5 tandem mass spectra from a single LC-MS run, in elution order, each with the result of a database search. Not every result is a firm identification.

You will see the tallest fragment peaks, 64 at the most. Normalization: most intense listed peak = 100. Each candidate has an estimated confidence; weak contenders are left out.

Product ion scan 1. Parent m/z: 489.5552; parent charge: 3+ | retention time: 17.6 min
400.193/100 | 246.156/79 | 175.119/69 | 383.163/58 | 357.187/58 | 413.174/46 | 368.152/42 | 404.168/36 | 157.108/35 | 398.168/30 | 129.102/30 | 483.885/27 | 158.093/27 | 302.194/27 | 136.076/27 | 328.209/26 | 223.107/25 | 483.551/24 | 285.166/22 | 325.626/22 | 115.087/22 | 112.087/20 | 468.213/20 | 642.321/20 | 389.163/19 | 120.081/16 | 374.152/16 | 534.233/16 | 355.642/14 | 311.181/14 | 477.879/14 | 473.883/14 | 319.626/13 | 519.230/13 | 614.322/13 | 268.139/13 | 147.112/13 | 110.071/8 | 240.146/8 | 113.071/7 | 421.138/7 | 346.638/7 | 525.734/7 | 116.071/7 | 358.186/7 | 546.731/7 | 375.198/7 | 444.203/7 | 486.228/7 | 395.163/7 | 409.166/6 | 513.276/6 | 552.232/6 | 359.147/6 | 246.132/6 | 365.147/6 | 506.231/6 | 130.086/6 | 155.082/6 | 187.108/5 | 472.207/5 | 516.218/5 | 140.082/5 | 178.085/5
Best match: unidentified
Observed mass: 1465.644 Da

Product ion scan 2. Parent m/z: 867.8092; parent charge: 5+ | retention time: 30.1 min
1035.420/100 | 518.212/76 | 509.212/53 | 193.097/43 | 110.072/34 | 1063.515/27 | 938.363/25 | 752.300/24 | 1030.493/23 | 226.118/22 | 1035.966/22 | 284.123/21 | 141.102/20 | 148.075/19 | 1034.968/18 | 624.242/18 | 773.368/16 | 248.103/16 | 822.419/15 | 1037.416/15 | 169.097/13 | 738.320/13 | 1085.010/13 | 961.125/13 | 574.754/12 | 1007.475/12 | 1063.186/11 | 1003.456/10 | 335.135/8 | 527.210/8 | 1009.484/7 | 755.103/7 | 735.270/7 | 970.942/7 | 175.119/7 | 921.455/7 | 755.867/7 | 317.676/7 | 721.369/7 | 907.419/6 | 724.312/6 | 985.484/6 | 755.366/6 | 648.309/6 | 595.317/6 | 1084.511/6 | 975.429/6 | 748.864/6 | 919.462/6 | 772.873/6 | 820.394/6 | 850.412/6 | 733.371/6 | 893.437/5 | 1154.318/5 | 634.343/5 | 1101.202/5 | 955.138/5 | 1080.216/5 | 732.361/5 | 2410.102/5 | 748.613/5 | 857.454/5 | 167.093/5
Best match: [Carbamidomethyl]-YNSC[Carbamidomethyl]RPNM[Oxidation]ALGHPQLQQVTSPSRPSHAVIPADQDC[Carbamidomethyl]SSR [0.35]
Observed mass: 4334.010 Da
Assignments:
175.119,y1
509.212,y4
624.242,y5
752.300,y6
938.363,y8
1035.420,y9
518.212,y9^2
574.754,y10^2
335.135,b2
970.942,b16^2
1034.968,b17^2
1084.511,b18^2
1063.186,b28^3
735.270,y6-NH3
193.097,a1
141.102,internal PA-CO
169.097,internal PA
226.118,internal PQ
284.123,internal PAD
527.210,internal PADQD
595.317,internal PQLQQ
110.072,imm(H)
1063.515,b28^3 13C
1085.010,b18^2 13C

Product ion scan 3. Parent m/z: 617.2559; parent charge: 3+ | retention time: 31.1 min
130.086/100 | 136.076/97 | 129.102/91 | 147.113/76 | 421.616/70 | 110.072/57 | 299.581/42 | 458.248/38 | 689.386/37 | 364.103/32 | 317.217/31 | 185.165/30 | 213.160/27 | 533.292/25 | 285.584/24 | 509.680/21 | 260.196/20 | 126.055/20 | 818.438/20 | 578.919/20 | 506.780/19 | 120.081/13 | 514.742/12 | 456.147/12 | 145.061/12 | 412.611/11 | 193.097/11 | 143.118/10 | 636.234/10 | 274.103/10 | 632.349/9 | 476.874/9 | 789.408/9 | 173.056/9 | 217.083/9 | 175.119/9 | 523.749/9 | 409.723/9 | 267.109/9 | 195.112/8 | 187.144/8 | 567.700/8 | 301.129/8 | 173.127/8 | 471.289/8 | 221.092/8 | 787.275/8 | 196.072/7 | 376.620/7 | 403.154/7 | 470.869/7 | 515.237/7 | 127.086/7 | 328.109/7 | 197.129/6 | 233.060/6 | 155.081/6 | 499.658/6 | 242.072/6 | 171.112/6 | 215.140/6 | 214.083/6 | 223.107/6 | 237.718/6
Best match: DGSYHEDVGYGVSEGLK with a calcium ion in place of two protons (+37.947 Da) (unlocalised) [0.90]
Protein match: DNA repair protein RAD52 homolog (RAD52, P43351) | Protein positions: 117-133 | Observed mass: 1848.746 Da
Assignments:
147.113,y1
260.196,y2
317.217,y3
533.292,y5
689.386,y7
299.581,b5^2
364.103,b6^2
421.616,b7^2
499.658,b9^2
129.102,y1-H2O
130.086,y1-NH3
412.611,b7-H2O^2
143.118,internal GL-CO
145.061,internal GS
171.112,internal GL
193.097,internal GY-CO
217.083,internal SE
221.092,internal GY
267.109,internal HE
274.103,internal SEG
301.129,internal YH
110.072,imm(H)
136.076,imm(Y)

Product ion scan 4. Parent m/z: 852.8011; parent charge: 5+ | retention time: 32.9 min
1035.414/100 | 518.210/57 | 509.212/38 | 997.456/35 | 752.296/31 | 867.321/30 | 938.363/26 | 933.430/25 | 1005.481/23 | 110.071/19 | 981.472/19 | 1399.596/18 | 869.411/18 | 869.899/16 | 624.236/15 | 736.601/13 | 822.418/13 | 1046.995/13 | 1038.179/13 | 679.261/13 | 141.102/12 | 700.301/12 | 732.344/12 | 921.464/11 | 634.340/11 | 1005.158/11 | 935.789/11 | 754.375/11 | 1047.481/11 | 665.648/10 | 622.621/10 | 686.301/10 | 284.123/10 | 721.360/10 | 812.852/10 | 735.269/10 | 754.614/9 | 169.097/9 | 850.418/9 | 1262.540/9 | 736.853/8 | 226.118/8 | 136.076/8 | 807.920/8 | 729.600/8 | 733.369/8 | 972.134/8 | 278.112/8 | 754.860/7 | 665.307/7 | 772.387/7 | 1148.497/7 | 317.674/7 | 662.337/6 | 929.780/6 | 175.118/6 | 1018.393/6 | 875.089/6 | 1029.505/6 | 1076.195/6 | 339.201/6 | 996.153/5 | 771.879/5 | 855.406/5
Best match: YNS[Dehydrated]C[Carbamidomethyl]RPNM[Oxidation]ALGHPQLQQVTSPSRPSHAVIPADQDC[Carbamidomethyl]SSR [0.80]
Observed mass: 4258.969 Da
Assignments:
175.118,y1
509.212,y4
624.236,y5
752.296,y6
867.321,y7
938.363,y8
1035.414,y9
518.210,y9^2
1148.497,y10
278.112,b2
1262.540,b11
1399.596,b12
700.301,b12^2
812.852,b14^2
933.430,b16^2
622.621,b16^3
997.456,b17^2
665.307,b17^3
1046.995,b18^2
935.789,b25^3
981.472,b26^3
1038.179,b28^3
735.269,y6-NH3
1018.393,y9-NH3
141.102,internal PA-CO
169.097,internal PA
226.118,internal PQ
284.123,internal PAD
339.201,internal PQL
662.337,internal PSRPSH
110.071,imm(H)
136.076,imm(Y)

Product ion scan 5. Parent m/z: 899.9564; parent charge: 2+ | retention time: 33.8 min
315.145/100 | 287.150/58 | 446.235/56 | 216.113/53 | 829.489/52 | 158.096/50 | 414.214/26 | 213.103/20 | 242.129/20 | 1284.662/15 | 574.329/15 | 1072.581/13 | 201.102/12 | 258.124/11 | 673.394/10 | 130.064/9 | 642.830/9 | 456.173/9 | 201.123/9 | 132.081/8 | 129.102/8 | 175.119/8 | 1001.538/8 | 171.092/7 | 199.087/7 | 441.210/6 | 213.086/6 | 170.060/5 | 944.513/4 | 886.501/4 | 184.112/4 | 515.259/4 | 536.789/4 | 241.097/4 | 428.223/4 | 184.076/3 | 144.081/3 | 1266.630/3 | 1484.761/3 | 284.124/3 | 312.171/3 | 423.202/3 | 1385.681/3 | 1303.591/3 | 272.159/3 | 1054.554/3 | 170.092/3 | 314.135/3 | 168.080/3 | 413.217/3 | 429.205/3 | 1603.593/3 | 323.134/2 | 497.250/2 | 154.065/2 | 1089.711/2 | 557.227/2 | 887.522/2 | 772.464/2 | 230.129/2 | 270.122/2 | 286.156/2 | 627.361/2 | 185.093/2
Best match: [Carbamidomethyl]-WAVTPDAGDGVVKPSSR [0.70]
Observed mass: 1797.898 Da
Assignments:
175.119,y1
446.235,y4
574.329,y5
673.394,y6
772.464,y7
829.489,y8
944.513,y9
1001.538,y10
1072.581,y11
536.789,y11^2
1284.662,y13
642.830,y13^2
1385.681,y14
1484.761,y15
315.145,b2
414.214,b3
515.259,b4
428.223,y4-H2O
429.205,y4-NH3
1054.554,y11-H2O
1266.630,y13-H2O
497.250,b4-H2O
216.113,a1
287.150,a2
185.093,internal PS
201.123,internal VT
213.086,internal PD
272.159,internal AVT
284.124,internal PDA
314.135,internal TPD
456.173,internal PDAGD

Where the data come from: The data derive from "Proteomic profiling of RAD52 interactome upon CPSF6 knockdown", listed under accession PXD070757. The sample derives from Homo sapiens. Peptides were generated by digestion with trypsin. Fragmentation: HCD; instrument: Q Exactive.